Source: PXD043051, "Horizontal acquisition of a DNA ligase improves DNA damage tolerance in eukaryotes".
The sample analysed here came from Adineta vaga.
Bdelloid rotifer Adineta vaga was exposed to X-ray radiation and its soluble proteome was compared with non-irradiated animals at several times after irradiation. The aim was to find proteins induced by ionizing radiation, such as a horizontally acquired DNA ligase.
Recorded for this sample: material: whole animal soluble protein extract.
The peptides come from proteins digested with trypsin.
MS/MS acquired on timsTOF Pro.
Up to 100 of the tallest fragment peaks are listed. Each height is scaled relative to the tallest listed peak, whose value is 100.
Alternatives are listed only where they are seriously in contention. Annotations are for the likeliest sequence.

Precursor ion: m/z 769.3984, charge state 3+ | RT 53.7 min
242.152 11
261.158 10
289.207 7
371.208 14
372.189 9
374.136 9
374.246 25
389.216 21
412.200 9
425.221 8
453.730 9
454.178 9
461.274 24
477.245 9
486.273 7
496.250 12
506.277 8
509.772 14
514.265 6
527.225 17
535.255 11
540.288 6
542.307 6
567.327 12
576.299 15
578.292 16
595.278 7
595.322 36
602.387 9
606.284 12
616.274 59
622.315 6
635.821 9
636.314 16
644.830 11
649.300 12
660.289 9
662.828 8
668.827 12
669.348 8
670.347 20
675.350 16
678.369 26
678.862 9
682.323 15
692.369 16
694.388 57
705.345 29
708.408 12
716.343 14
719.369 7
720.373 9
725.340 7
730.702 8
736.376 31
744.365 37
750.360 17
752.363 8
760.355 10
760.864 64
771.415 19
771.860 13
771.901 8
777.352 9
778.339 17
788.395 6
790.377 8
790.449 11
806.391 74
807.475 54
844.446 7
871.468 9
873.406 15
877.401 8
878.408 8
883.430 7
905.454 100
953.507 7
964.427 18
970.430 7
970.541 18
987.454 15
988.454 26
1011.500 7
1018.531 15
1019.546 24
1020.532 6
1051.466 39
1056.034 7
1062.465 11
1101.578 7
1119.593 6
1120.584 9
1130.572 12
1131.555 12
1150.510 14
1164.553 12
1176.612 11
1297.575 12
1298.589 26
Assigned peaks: 461.274: y4 | 576.299: y5 | 905.454: y8 | 1018.531: y9 | 509.772: y9^2 | 1119.593: y10 | 1176.612: y11 | 668.827: y12^2 | 750.360: y13^2 | 736.376: y20^3 | 425.221: b4 | 595.322: b6 | 694.388: b7 | 807.475: b8 | 970.541: b9 | 1130.572: b10 | 1101.578: y10-18 | 578.292: b6-17 | 790.449: b8-17 | 953.507: b9-17 | 567.327: a6 | 496.250: internal PNNGL
Assignment: VPNNGLVIYC(cam)GTILTDDGKEK
Estimated probability: 0.98
Other possibilities: none close
Error: +4.8 ppm | Matched intensity: 30% | Bonds covered: 12 of 20 | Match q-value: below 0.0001